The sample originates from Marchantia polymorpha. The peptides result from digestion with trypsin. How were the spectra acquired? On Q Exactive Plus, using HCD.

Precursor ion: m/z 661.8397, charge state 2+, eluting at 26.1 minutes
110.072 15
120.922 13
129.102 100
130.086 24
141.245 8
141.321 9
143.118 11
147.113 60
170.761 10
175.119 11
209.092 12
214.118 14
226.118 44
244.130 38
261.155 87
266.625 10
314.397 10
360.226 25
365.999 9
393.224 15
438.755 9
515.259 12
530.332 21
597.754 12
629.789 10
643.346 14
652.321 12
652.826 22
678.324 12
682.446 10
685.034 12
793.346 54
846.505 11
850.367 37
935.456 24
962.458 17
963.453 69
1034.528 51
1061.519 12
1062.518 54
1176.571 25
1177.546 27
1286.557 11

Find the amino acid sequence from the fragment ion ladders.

Precursor m/z 661.8397, charge 2+, neutral mass 1321.665 Da.

In the y series, reading runs from the C-terminus and begins at water plus a proton (19.018):
y1 147.113: +128.095 = K
y2 261.155: +114.042 = N
y3 360.226: +99.071 = V
y5 530.332: +170.106 = a gap consistent with A + V, or G + L/I
Difference between MH+ and the last y ion: 792.34 = an unassigned stretch

Here is the b series, read from the N-terminus and starting from a proton (1.007):
b ion 515.259: +514.252 = an unassigned stretch
b ion 678.324: +163.065 = Y
b ion 793.346: +115.022 = a mass that would fit D
b ion 850.367: +57.021 = G
b ion 963.453: +113.086 = L/I
b ion 1062.518: +99.065 = V
b ion 1176.571: +114.053 = N
From the final b ion to the full peptide (MH+, water subtracted): 128.09 = K

Combined: (514.252 Da)Y(115.022 Da)GLVNK. These steps give only the mass of each gap. Leu and Ile weigh the same, so both are written L.

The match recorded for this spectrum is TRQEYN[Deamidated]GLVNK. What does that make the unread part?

The gap of 514.252 is TRQE, calculated 514.250.
The gap of 115.022 is N[Deamidated], calculated 115.027.
Peptide mass: 1321.663 Da (calculated).

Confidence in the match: very strong
Peak identities: 129.102 is y1-H2O+ | 130.086 is y1-NH3+ | 147.113 is y1+ | 214.118 is int VN | 244.130 is y2-NH3+ | 261.155 is y2+ | 360.226 is y3+ | 515.259 is b4+ | 530.332 is y5+ | 652.826 is precursor-H2O++ | 678.324 is b5+ | 793.346 is b6+ | 850.367 is b7+ | 935.456 is a8+ | 963.453 is b8+ | 1034.528 is a9+ | 1062.518 is b9+ | 1176.571 is b10+